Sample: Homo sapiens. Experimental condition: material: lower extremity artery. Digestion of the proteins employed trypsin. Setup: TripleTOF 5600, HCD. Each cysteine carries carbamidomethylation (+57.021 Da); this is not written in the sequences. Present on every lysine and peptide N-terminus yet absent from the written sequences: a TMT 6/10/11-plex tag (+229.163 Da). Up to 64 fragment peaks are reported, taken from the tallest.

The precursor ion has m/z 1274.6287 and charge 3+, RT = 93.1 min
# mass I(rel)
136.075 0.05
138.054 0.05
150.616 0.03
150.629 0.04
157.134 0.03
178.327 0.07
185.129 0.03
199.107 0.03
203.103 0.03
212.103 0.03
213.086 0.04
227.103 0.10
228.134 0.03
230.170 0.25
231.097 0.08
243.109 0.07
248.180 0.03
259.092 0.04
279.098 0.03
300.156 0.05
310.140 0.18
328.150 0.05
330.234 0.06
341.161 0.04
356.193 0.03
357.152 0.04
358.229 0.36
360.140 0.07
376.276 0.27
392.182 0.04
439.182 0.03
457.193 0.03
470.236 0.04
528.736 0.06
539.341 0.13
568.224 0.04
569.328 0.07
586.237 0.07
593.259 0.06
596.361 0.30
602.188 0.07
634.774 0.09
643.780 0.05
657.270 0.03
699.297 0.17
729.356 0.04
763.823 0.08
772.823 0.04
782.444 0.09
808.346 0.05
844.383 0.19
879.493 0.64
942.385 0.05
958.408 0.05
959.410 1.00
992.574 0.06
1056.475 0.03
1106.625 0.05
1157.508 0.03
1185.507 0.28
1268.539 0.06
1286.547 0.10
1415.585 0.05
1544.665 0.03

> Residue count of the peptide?
29 residues in total.

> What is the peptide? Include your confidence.
#1 QPNCDDPETEEAALVAIDYINQNLPWGYK | 99%

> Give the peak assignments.
immonium Y 136.075
int(AL-28) 157.134
int(AL) 185.129
int(PE-28) 199.107
int(ET-28) 203.103
int(PN) 212.103
int(DP) 213.086
int(PE) 227.103
int(IN) 228.134
intact tag 230.170
int(ET) 231.097
int(NQ) 243.109
int(EE) 259.092
int(DY) 279.098
int(AID) 300.156
int(PET-18) 310.140
int(PET) 328.150
a1 330.234
int(PWG) 341.161
int(INQ) 356.193
int(NQN) 357.152
b1 358.229
int(ETE) 360.140
y1 376.276
int(IDY) 392.182
int(PETE) 457.193
int(INQN) 470.236
y2 539.341
b3 569.328
int(PETEE) 586.237
y3 596.361
int(PNCDD) 602.188
int(PETEEA) 657.270
b4 729.356
y4 782.444
b5 844.383
y5 879.493
b6-17 942.385
b6 959.410
y6 992.574
b7 1056.475
y7 1106.625
a8 1157.508
b8 1185.507
b9-18 1268.539
b9 1286.547
b10 1415.585

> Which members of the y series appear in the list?
y1, y2, y3, y4, y5, y6 and y7.